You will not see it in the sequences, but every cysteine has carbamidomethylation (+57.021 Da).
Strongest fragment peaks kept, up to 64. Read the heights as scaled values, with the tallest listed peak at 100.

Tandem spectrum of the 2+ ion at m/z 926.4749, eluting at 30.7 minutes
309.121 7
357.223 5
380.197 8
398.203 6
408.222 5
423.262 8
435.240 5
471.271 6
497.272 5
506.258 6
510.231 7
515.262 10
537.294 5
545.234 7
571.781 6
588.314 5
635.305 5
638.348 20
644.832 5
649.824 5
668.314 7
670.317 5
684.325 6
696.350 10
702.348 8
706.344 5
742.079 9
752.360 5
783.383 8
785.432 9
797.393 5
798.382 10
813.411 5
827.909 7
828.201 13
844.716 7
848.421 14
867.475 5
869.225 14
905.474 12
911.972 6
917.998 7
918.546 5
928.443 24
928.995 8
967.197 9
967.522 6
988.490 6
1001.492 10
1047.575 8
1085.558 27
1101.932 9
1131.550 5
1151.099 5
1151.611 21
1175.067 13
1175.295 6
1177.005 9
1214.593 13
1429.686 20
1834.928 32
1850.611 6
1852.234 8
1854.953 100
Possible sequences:
- GVTGSLADREVETNYLK, 90%
Calculated mass: 1850.9374 Da
Error: -1.2 ppm
Explained intensity: 21%
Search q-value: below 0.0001
Protein: 3-hydroxy-3-methylglutaryl CoA synthase (CCNA_01498, A0A0H3C882)
Position in protein: 308-324
Measured neutral mass: 1850.935 Da
Residues the ladder does not order: G1-V2, T3-D8, R9-V11, Y15-K17
Labelled peaks: 423.262 (y3), 497.272 (b6-H2O), 537.294 (y4), 638.348 (y5), 649.824 (b13-NH3(2+)), 706.344 (b14-H2O(2+)), 848.421 (y15(2+)), 1085.558 (b11), 1151.611 (y9), 1214.593 (b12), 1429.686 (b14)

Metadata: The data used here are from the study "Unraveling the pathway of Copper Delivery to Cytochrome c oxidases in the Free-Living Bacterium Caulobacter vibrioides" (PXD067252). The sample comes from Caulobacter vibrioides NA1000. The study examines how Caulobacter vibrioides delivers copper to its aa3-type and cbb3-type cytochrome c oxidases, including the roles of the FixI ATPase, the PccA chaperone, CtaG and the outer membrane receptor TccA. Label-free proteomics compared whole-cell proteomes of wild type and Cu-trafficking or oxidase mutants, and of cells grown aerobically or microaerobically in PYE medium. Protease: trypsin. Source instrument: timsTOF Pro.